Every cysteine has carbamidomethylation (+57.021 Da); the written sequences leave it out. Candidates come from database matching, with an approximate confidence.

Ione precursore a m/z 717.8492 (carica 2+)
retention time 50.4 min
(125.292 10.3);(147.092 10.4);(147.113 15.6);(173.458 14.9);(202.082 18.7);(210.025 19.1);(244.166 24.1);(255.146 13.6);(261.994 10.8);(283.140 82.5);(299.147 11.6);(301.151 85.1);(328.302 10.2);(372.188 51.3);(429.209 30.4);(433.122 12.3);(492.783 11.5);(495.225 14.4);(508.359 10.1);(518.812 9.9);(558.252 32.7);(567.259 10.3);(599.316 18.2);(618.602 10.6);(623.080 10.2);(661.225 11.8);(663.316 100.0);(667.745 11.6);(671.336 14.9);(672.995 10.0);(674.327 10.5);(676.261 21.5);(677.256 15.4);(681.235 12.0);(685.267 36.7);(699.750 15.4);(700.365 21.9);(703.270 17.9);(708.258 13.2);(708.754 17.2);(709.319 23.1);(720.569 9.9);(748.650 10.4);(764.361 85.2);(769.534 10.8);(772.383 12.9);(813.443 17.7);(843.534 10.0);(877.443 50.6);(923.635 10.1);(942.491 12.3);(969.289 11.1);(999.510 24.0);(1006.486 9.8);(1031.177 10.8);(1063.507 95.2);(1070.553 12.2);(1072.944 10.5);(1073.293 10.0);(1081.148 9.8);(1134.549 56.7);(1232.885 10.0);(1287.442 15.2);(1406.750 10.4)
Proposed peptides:
1) (+43.01)-ASVAGEITPAGSGM(+15.99)K | 90%
Chemical formula: C58H99N17O23S | Calculated mass: 1433.6820 Da | Precursor error: +1.3 ppm | Backbone bonds with an ion: 9 of 14 | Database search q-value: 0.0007 | From protein: AIR synthase domain protein (cbdbA1684, A0A916KNP5) | Species: Dehalococcoides mccartyi | Order taken from the database: A1-S2, P9-A10, G11-M14
Peak labels:
y_7: 663.316
y_11: 1063.507
y_8: 764.361
b_3: 301.151
b_3-H2O: 283.140
y_12: 1134.549
b_4: 372.188
y_9: 877.443
b_6: 558.252
b_5: 429.209
y_11-CH4SO: 999.510
y_8-CH4SO: 700.365
b_2: 202.082
y_7-CH4SO: 599.316
y_9-CH4SO: 813.443
y_1: 147.113
b_7: 671.336
y_5: 495.225
b_8: 772.383
y_10-CH4SO: 942.491
y_12-CH4SO: 1070.553
y_10: 1006.486

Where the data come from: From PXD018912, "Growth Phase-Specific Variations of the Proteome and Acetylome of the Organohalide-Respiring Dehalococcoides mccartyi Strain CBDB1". In terms of species, the sample is from Dehalococcoides mccartyi CBDB1. Conditions of this sample: strain: CBDB1; material: cells; medium: carbonate-buffered synthetic medium with acetate, hydrogen and 1,2,3-trichlorobenzene. Protein digestion was performed with trypsin.